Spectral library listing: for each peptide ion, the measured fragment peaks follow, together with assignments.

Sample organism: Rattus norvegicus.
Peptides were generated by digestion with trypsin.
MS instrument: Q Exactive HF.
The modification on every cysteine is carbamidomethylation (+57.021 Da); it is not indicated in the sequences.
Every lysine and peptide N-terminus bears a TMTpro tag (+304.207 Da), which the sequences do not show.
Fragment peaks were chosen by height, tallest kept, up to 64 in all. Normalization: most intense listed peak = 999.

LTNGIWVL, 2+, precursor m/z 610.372
- 120.0807 (27)
- 159.0916 (999) <W immonium>
- 170.0599 (23)
- 186.1277 (18)
- 187.0865 (66)
- 213.1386 (16)
- 230.1701 (21)
- 231.1701 (88) <y2>
- 232.1767 (12)
- 241.1335 (48)
- 251.1716 (10)
- 258.1600 (169) <internal WV-CO>
- 269.1284 (13)
- 286.1548 (54) <internal WV>
- 305.2144 (28) <tag ion>
- 308.1927 (44)
- 317.1981 (19)
- 336.7033 (10)
- 348.2564 (30)
- 379.2479 (25)
- 379.7401 (25)
- 390.3035 (29) <a1>
- 400.2228 (14)
- 418.2982 (139) <b1>
- 451.3202 (17)
- 501.3353 (16) <b2-H2O>
- 519.3456 (72) <b2>
- 605.3939 (18) <a3>
- 633.3887 (84) <b3>
- 662.4155 (33) <a4>
- 672.3995 (25) <b4-H2O>
- 689.4083 (24)
- 690.4102 (971) <b4>
- 758.4730 (36)
- 775.4991 (382) <a5>
- 785.4510 (18)
- 786.4673 (40) <b5-NH3>
- 787.4584 (32)
- 802.4947 (22)
- 803.4938 (993) <b5>
- 860.5149 (55)
- 872.5149 (24)
- 931.5880 (10)
- 945.5838 (26)
- 959.5839 (23)
- 961.5781 (53) <a6>
- 989.5734 (280) <b6>
Probability correct: 99%

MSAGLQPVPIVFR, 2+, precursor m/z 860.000
- 110.0712 (29)
- 120.0807 (40) <F immonium>
- 169.1335 (18)
- 175.1189 (65) <y1>
- 183.1491 (21)
- 211.1440 (27)
- 230.1701 (35)
- 232.1767 (11)
- 233.1802 (20)
- 305.1608 (14) <y2-NH3>
- 305.2143 (47) <tag ion>
- 310.2124 (22) <internal VPI>
- 322.1873 (12) <y2>
- 323.2249 (20)
- 382.7181 (10)
- 404.2294 (14) <y3-NH3>
- 408.2598 (31) <a1>
- 418.2986 (23)
- 421.2558 (14) <y3>
- 436.2549 (86) <b1>
- 451.3201 (14)
- 523.2864 (40) <b2>
- 566.3286 (14) <a3>
- 594.3240 (32) <b3>
- 598.8507 (14)
- 614.3658 (40) <y5-NH3>
- 631.3923 (81) <y5>
- 651.3453 (68) <b4>
- 736.4340 (26) <a5>
- 747.4564 (19)
- 764.4294 (75) <b5>
- 781.4576 (15)
- 786.4286 (11)
- 810.4868 (16) <y7-NH3>
- 827.5135 (140) <y7>
- 857.4627 (29)
- 864.4935 (19) <a6>
- 892.4875 (172) <b6>
- 938.5447 (18) <y8-NH3>
- 955.5728 (48) <y8>
- 970.5451 (18)
- 1060.6161 (13) <a8>
- 1068.6562 (26) <y9>
- 1088.6094 (67) <b8>
- 1107.6062 (13)
- 1125.6783 (80) <y10>
- 1196.7152 (62) <y11>
- 1208.6545 (12)
- 1283.7472 (169) <y12>
- 1295.7633 (17)
- 1408.8489 (13)
- 1414.7876 (44)
- 1465.8685 (27)
- 1486.8237 (41)
- 1489.8318 (46)
- 1540.8364 (64)
- 1543.8455 (90)
- 1557.8563 (768)
- 1561.8690 (844)
- 1564.9395 (10)
- 1585.8522 (24)
- 1588.8605 (69)
- 1700.9768 (30)
- 1718.9932 (999) <precursor>
Probability correct: 99%